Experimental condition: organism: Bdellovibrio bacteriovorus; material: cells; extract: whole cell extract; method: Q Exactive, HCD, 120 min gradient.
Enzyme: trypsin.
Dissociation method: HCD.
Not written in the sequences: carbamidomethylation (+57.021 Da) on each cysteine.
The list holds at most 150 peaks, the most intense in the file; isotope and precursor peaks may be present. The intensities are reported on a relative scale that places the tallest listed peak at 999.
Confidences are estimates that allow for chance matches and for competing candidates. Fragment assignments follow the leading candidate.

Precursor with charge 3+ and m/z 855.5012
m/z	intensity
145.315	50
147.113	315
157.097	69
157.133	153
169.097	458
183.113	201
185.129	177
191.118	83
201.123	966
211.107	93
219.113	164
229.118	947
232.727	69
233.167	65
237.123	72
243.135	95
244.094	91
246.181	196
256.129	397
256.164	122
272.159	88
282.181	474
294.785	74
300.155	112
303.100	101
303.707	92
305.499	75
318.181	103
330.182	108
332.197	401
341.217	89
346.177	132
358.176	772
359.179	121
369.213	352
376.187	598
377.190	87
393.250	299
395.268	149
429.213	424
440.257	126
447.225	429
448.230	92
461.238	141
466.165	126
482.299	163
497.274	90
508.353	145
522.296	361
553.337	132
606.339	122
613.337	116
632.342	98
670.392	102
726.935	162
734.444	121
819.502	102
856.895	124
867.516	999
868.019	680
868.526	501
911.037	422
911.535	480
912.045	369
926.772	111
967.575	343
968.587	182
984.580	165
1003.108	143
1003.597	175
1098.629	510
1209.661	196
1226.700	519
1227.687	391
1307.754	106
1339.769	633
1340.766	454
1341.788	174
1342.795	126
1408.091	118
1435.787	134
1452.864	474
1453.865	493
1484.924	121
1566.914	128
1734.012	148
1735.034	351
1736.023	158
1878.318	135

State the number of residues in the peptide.
Residues: 23.

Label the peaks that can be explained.
y(1) 147.113, y(2) 246.181, y(3) 393.250, y(4) 522.296, y(6) 734.444, y(8) 984.580, y(9) 1098.629, y(10) 1226.700, y(11) 1339.769, y(11)²⁺ 670.392, y(12) 1452.864, y(12)²⁺ 726.935, y(15) 1734.012, y(15)²⁺ 867.516, y(16)²⁺ 911.037, y(17)²⁺ 967.575, y(18)²⁺ 1003.108, b(2) 229.118, b(3) 376.187, b(4) 447.225, y(10)-NH3 1209.661, b(2)-H2O 211.107, b(3)-H2O 358.176, b(4)-H2O 429.213, b(6)-H2O 613.337, a(2) 201.123, internal-AL-CO 157.133, internal-PA 169.097, internal-AL 185.129, internal-FA-CO 191.118, internal-FA 219.113, internal-SPA 256.129, internal-ALA 256.164, internal-ALS 272.159, internal-PAI 282.181, internal-VFA 318.181, internal-FAL 332.197, internal-ALSP 369.213, internal-PAIL 395.268, internal-PAILL 508.353, b(3)-H2O isotope 359.179, b(3) isotope 377.190, b(4) isotope 448.230, y(15)²⁺ isotope 868.019, y(15)²⁺ 2nd isotope 868.526, y(16)²⁺ isotope 911.535, y(16)²⁺ 2nd isotope 912.045, y(11) isotope 1340.766, y(12) isotope 1453.865

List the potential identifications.
EVFALALSPAILLQNHLLVEFVK (prob. 0.99)

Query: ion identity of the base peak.
mz=867.516; ion=y(15)²⁺; description=the last 15 residues (PAILLQNHLLVEFVK), charge 2+

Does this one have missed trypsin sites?
No missed cleavages.

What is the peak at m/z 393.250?
m/z 393.250 = y(3); the last 3 residues (FVK), charge 1+.